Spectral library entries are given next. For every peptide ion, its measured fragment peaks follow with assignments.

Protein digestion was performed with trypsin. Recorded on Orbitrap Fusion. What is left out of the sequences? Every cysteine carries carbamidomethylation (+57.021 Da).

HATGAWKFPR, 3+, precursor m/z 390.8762
120.081: 4 <imm(F)>
129.102: 9
130.065: 1
130.086: 2
147.113: 3
149.023: 100
159.092: 9 <imm(W)>
167.034: 12
175.119: 6 <y1>
181.108: 1 <a2>
187.086: 1
209.103: 6 <b2>
225.060: 1
230.128: 2
230.149: 1
231.112: 6
248.160: 4
255.145: 2 <y2-NH3>
272.171: 5 <y2>
279.158: 3
381.711: 1
402.176: 2
410.213: 3 <a5>
418.264: 1
419.239: 7 <y3>
438.209: 4 <b5>
487.265: 1
505.297: 4
515.259: 1
547.335: 6 <y4>
673.363: 1
733.414: 1 <y5>
Match probability: 99%

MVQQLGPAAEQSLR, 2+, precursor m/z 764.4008
129.066: 2
146.092: 4
158.099: 2
175.119: 5 <y1>
186.087: 4
203.121: 15 <a2>
218.150: 2
228.134: 3 <int. VQ>
231.116: 8 <b2>
239.113: 4
240.097: 9
255.108: 4
257.124: 21 <int. QQ>
273.118: 3
288.203: 2 <y2>
299.134: 3
309.118: 3
326.145: 5
344.156: 4
353.181: 7
356.193: 3 <int. VQQ>
359.174: 15 <b3>
370.171: 3
370.208: 2 <int. QQL>
375.234: 3 <y3>
376.201: 5
384.187: 4
397.182: 5
410.203: 4
427.236: 2
436.235: 5 <y8++>
487.232: 11 <b4>
503.294: 8 <y4>
522.277: 2
600.316: 4 <b5>
617.676: 5
618.009: 9
618.341: 6
631.827: 3
632.335: 9 <y5>
640.341: 13 <y12-H2O++>
641.806: 3
703.373: 9 <y6>
713.330: 3
750.376: 3
774.412: 4 <y7>
814.376: 6
863.465: 3
871.462: 42 <y8>
910.472: 3 <y9-H2O>
911.460: 4 <y9-NH3>
927.460: 4
928.484: 100 <y9>
978.485: 4
1041.569: 33 <y10>
1042.482: 4
1049.526: 5
1113.530: 9
1120.565: 5
1152.596: 5 <y11-NH3>
1169.625: 13 <y11>
1184.562: 5
1280.651: 2 <y12-NH3>
1297.685: 3 <y12>
Match probability: 99%

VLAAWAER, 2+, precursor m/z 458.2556
130.065: 1
143.081: 1 <int. AA>
148.127: 1
148.135: 2
148.142: 3
148.150: 3
148.157: 6
148.165: 7
148.182: 8
148.190: 6
148.198: 3
148.206: 3
148.213: 2
157.133: 5 <int. LA-CO>
158.092: 4 <y1-NH3>
159.091: 20 <imm(W)>
170.060: 1
175.119: 31 <y1>
185.129: 5 <int. LA>
185.165: 60 <a2>
187.086: 4
201.087: 4 <int. AE>
212.103: 1
213.159: 24 <b2>
230.128: 4 <int. AW-CO>
239.176: 1
256.165: 1 <int. LAA>
258.123: 8 <int. AW>
269.124: 4
272.630: 2 <y4-NH3++>
284.196: 8 <b3>
287.135: 6 <y2-NH3>
304.161: 5 <y2>
329.160: 14 <int. AAW>
340.161: 3
358.171: 11 <y3-NH3>
375.198: 14 <y3>
400.195: 5 <int. AAWA>
527.224: 1
544.251: 7 <y4-NH3>
561.277: 23 <y4>
615.289: 1 <y5-NH3>
632.314: 29 <y5>
685.342: 2 <y6-H2O>
686.324: 3 <y6-NH3>
703.351: 100 <y6>
816.435: 21 <y7>
Match probability: 99%

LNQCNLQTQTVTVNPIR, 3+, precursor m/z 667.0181
173.128: 12 <int. TV-CO>
175.119: 15 <y1>
183.113: 9 <int. TV-H2O>
183.149: 3 <int. PI-CO>
184.108: 3 <int. NP-CO>
195.076: 5
200.139: 5 <a2>
201.123: 6 <int. TV>
211.108: 6 <b2-NH3>
211.144: 3 <int. PI>
212.103: 10 <int. NP>
213.087: 4
228.134: 12 <b2>
230.113: 13 <int. QT>
242.150: 3 <int. LQ>
243.108: 6 <int. NQ>
272.070: 3
275.080: 8 <int. CN>
289.096: 3 <int. QC>
295.104: 3
311.171: 3 <int. VNP>
313.150: 9 <int. TQT-H2O>
325.186: 4 <int. NPI>
331.160: 3 <int. TQT>
339.165: 5 <b3-NH3>
355.070: 3
356.192: 11 <b3>
359.027: 16
368.228: 17 <y3-NH3>
372.178: 3
385.255: 23 <y3>
386.112: 9
388.164: 7 <int. CNL>
403.139: 5 <int. NQC>
471.200: 3
477.725: 4
482.271: 11 <y4-NH3>
499.196: 7 <b4-NH3>
499.298: 31 <y4>
516.222: 10 <b4>
517.181: 3 <int. NQCN>
522.232: 3
585.244: 4
596.212: 4
598.366: 27 <y5>
613.239: 9 <b5-NH3>
630.265: 17 <b5>
655.388: 5
699.414: 100 <y6>
709.297: 4
715.351: 3 <a6>
726.322: 8 <b6-NH3>
743.350: 9 <b6>
798.482: 42 <y7>
854.382: 6 <b7-NH3>
855.504: 4
871.409: 5 <b7>
899.529: 61 <y8>
1009.576: 4 <y9-H2O>
1010.566: 6 <y9-NH3>
1027.587: 14 <y9>
1110.623: 9 <y10-H2O>
1128.634: 15 <y10>
1238.683: 4 <y11-H2O>
Match probability: 99%

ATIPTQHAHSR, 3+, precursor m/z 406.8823
127.086: 8
145.097: 28 <a2>
155.081: 18 <b2-H2O>
171.113: 21 <int. PT-CO>
173.092: 26 <b2>
173.128: 5
174.992: 8
175.119: 22 <y1>
181.097: 11 <int. PT-H2O>
187.144: 26
197.128: 7
199.108: 14 <int. PT>
209.103: 11 <int. HA>
212.102: 4 <int. TQ-H2O>
220.119: 4
221.103: 6
230.113: 5 <int. TQ>
240.170: 4
249.098: 10
262.151: 24 <y2>
268.165: 16 <b3-H2O>
304.156: 39 <y5++>
309.156: 23 <int. PTQ-H2O>
311.826: 10 <y8+++>
327.166: 9 <int. PTQ>
328.151: 4
340.189: 3
349.162: 4 <int. TQH-H2O>
350.666: 5
359.180: 21 <y6-H2O++>
359.672: 25 <y6-NH3++>
367.172: 6 <int. TQH>
368.185: 7 <y6++>
377.156: 4
379.178: 4
382.183: 9 <y3-NH3>
392.183: 7
399.210: 47 <y3>
409.704: 12 <y7-H2O++>
414.696: 10
415.192: 6
418.710: 42 <y7++>
423.702: 25
436.231: 8
438.211: 4 <int. TQHA>
448.193: 3
453.219: 7 <y4-NH3>
458.229: 12 <y8-H2O++>
464.225: 6 <int. PTQH>
467.236: 67 <y8++>
470.247: 87 <y4>
523.779: 4 <y9++>
535.263: 8 <int. PTQHA>
547.274: 4
590.280: 8 <y5-NH3>
607.306: 100 <y5>
717.354: 5 <y6-H2O>
718.338: 12 <y6-NH3>
735.365: 44 <y6>
818.402: 4 <y7-H2O>
819.389: 5 <y7-NH3>
836.413: 52 <y7>
846.400: 6
933.464: 14 <y8>
Match probability: 99%